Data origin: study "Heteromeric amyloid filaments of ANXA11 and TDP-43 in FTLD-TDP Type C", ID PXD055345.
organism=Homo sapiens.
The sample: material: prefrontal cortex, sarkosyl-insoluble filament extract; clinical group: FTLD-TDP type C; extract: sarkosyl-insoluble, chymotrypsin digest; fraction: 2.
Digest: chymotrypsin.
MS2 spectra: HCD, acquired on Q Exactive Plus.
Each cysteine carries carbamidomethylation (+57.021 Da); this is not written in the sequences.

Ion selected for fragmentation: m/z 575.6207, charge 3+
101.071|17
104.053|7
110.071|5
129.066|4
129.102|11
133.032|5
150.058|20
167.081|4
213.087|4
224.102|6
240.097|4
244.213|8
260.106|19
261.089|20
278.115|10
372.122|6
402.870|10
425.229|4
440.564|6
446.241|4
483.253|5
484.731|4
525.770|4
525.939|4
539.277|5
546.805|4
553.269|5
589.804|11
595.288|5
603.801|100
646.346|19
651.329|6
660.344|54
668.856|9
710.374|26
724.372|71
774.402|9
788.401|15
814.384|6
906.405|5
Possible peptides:
  VREPSRHSAGELQQM: 90%
Mods: none; Calculated monoisotopic mass: 1723.8424 Da; Precursor mass error: -1.2 ppm; Explained intensity: 65%; Backbone bonds with an ion: 5 of 14; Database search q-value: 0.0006; Species: Homo sapiens; Neutral mass: 1723.840 Da
Assigned peaks:
imm. Q: 101.07
imm. M: 104.05
imm. H: 110.07
internal AG: 129.07
y1: 150.06
y2-H2O: 260.11
y2-NH3: 261.09
y2: 278.12
b10^2: 539.28
b11-NH3^2: 595.29
b11^2: 603.80
b12^2: 660.34
b13^2: 724.37
b14^2: 788.40